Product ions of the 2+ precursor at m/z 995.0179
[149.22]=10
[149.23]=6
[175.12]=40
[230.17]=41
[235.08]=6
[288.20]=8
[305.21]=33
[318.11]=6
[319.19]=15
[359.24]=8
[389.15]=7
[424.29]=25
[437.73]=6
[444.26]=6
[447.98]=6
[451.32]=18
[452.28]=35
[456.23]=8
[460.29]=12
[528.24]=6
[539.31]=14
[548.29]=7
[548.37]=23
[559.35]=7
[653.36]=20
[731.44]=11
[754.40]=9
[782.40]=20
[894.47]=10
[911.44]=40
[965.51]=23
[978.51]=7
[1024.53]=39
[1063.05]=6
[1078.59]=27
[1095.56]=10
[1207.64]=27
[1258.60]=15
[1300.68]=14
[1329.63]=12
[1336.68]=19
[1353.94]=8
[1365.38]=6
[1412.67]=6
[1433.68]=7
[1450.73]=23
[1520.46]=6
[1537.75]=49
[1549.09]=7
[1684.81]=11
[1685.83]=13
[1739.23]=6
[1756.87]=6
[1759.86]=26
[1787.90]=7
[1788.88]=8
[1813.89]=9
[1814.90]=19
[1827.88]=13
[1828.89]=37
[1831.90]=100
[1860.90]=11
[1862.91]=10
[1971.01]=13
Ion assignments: 175.12 [y_1 +R]; 288.20 [y_2 +L]; 359.24 [y_3 +A]; 460.29 [y_4 +T]; 559.35 [y_5 +V]; 731.44 [y_7 +AT]; 894.47 [y_8 +M[Dioxidation]]; 965.51 [y_9 +A]; 1078.59 [y_10 +I]; 1207.64 [y_11 +E]; 1336.68 [y_12 +E]; 1450.73 [y_13 +N]; 1537.75 [y_14 +S]; 452.28 [b_1 +[TMTpro]-F]; 539.31 [b_2 +S]; 653.36 [b_3 +N]; 782.40 [b_4 +E]; 911.44 [b_5 +E]; 1024.53 [b_6 +I]; 1095.56 [b_7 +A]; 1258.60 [b_8 +M[Dioxidation]]; 1329.63 [b_9 +A]; 1412.67 [b_10-H2O]; 1684.81 [b_13-NH3]; 424.29 [a_1]; 754.40 [a_4]; 235.08 [internal AM[Dioxidation]]; 305.21 [tag ion]
Proposed peptide: [TMTpro]-FSNEEIAM[Dioxidation]ATVTALR
Probability correct: 0.90
Close rivals: nothing close
Modifications: a TMTpro tag on the N-terminus and dioxidation on M8 | Calculated mass: 1988.0209 Da | Precursor mass error: +0.2 ppm | Explained intensity: 53% | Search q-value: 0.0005

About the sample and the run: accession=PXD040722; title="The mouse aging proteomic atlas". Sample from Mus musculus. Conditions of this sample: strain: C57BL/6J; genotype: wild type; mixed in run: ages 6, 15, 24 and 30 months. Proteolysis: trypsin. Acquired on Orbitrap Fusion Lumos.